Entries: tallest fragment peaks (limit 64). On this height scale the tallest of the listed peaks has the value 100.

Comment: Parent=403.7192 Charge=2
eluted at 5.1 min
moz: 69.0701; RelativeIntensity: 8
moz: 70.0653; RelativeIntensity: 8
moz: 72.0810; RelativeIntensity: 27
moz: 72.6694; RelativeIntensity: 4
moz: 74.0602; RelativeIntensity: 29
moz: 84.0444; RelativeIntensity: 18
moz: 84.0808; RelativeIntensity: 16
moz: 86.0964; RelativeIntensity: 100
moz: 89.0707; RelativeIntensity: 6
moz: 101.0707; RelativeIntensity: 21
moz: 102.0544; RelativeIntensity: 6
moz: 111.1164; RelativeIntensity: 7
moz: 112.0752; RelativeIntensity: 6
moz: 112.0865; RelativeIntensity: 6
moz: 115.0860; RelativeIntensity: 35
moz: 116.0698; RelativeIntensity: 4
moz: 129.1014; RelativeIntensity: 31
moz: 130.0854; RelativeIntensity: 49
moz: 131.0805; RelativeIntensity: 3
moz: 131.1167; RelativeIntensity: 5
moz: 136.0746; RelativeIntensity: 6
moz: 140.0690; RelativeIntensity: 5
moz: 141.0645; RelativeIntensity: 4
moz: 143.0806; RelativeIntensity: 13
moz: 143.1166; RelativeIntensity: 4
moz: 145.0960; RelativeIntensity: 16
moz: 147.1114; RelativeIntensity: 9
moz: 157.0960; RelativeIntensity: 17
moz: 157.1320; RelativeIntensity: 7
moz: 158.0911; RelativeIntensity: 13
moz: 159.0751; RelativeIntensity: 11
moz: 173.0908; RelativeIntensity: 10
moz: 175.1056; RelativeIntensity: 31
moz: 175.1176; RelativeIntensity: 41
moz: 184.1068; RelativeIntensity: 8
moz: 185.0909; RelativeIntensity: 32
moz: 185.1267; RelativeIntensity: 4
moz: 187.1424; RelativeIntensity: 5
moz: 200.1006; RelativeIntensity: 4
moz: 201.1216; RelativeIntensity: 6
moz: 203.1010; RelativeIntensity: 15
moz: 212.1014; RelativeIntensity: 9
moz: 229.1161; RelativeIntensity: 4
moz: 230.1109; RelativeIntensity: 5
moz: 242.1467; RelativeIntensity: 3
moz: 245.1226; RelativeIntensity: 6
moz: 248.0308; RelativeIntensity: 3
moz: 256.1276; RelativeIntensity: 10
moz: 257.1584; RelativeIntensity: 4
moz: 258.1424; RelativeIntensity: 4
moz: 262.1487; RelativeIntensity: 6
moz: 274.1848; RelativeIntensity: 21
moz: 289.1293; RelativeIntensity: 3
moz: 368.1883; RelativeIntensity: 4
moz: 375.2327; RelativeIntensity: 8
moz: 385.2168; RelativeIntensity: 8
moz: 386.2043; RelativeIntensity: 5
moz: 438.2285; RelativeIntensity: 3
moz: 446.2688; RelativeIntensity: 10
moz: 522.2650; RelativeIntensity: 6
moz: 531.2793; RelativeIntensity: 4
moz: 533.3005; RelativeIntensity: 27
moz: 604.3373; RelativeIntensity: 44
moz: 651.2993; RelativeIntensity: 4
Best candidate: TTASAISR
Reliability: 99%
Next best: n/a
Chemical formula: C32H59N11O13
Theoretical neutral mass: 805.4294 Da
Cleavages seen: 6 of 7
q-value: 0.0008
Protein match: HTH cro/C1-type domain-containing protein (NITMOv2_1377, A0A0K2GAA3)
Measured neutral mass: 805.424 Da
Order not shown by the fragments: none
Peaks accounted for: 175.1176 (y1), 262.1487 (y2), 375.2327 (y3), 446.2688 (y4), 533.3005 (y5), 604.3373 (y6), 203.1010 (b2), 158.0911 (y1-NH3), 245.1226 (y2-NH3), 185.0909 (b2-H2O), 256.1276 (b3-H2O), 74.0602 (a1), 175.1056 (a2), 131.0805 (int(AS-CO)), 141.0645 (int(AS-H2O)), 145.0960 (int(TA-CO)), 157.1320 (int(AI-CO)), 159.0751 (int(AS)), 173.0908 (int(TA)), 185.1267 (int(AI)), 201.1216 (int(IS)), 212.1014 (int(ASA-H2O)), 230.1109 (int(ASA)), 86.0964 (immonium L/I), 112.0865 (immonium R-NH3)

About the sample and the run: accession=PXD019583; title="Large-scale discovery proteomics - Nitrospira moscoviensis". The sample analysed here came from Nitrospira moscoviensis. Experimental condition: run type: fraction series; strain: M-1; genome: NZ_CP011801.1; material: cells; medium: NOB mineral salts medium with nitrite; setting: membrane bioreactor, steady state; extract: soluble protein fraction, high pH reversed-phase fractionated; fraction: high pH fraction 1. Protease used: trypsin. Instrument used: Q Exactive.